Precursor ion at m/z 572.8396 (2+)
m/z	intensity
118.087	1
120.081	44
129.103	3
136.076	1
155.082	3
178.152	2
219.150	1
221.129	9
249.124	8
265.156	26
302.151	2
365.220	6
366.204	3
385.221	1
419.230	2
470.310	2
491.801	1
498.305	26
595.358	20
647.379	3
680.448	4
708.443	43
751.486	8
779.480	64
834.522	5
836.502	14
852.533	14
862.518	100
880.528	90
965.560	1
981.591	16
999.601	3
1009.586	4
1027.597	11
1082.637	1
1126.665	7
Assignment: REVLPLATFV (0.99)
Molecular formula: C54H89N13O14 | Calculated monoisotopic mass: 1143.6652 Da | Precursor error: -0.5 ppm | Share of listed intensity explained: 88% | Protein: Telomerase reverse transcriptase (TERT, O14746) | Order not shown by the fragments: R1-V3
Peak labels:
- 118.087: y1
- 120.081: immonium F
- 221.129: internal TF-28
- 249.124: internal TF
- 265.156: y2
- 366.204: y3
- 385.221: b3
- 419.230: y4-18
- 470.310: a4
- 498.305: b4
- 595.358: b5
- 647.379: y6
- 680.448: a6
- 708.443: b6
- 751.486: a7
- 779.480: b7
- 852.533: a8
- 862.518: b8-18
- 880.528: b8
- 999.601: a9
- 1009.586: b9-18
- 1027.597: b9

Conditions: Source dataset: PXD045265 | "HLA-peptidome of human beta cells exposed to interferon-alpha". The sample is from Homo sapiens. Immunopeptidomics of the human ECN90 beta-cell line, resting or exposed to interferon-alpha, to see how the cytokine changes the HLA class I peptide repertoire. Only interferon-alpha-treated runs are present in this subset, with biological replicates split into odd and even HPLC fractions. Conditions of this sample: strain: ECN90 beta-cell line; material: pancreatic beta cells; treatment: interferon-alpha; fraction: even HPLC fractions pool. The spectra come from peptides that were not subjected to protease digestion. The instrument was Q Exactive HF.